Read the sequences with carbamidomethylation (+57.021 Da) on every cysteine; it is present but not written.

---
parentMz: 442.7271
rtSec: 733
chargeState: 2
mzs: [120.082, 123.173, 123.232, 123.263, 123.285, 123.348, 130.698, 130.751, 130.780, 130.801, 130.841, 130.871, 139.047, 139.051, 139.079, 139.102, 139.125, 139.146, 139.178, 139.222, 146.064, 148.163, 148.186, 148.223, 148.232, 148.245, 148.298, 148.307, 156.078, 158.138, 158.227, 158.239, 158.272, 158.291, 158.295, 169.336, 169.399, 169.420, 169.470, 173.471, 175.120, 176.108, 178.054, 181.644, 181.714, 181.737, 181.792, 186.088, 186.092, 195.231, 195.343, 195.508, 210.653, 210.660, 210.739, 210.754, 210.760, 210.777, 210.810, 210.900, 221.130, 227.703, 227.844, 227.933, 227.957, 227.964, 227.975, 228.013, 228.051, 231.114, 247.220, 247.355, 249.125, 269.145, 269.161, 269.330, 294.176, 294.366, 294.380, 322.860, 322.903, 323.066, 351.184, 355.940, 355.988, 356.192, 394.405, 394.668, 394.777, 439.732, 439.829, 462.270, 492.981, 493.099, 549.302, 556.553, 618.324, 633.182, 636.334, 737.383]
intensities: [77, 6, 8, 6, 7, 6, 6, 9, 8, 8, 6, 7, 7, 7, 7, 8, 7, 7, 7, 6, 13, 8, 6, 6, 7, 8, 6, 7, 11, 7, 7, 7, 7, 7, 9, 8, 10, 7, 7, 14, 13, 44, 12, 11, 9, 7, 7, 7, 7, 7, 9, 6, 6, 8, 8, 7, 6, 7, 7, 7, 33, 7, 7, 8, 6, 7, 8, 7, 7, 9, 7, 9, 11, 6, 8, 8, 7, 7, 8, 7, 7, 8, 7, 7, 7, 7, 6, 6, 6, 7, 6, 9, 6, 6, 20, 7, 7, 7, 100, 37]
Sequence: FTSSSTVR (near certain)
Mods: none; Formula: C37H61N11O14; Bonds covered: 5 of 7; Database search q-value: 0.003; Peptide ends: one end was not made by the enzyme; Stretches of unproven order: S5-V7
Peak assignments:
636.334  y6
120.082  imm(F)
737.383  y7
221.130  a2
549.302  y5
175.120  y1
249.125  b2
462.270  y4
231.114  b2-18
618.324  y6-18

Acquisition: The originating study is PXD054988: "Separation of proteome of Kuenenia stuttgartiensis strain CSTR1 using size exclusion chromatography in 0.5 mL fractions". The sample was taken from Candidatus Kuenenia stuttgartensis. Experimental condition: run type: fraction series; strain: CSTR1; material: cell extract; extract: size exclusion fraction F17 (0.5 mL); fraction: F17. The peptides come from proteins digested with trypsin. Peptides were fragmented with HCD and the spectra were recorded on Orbitrap Fusion.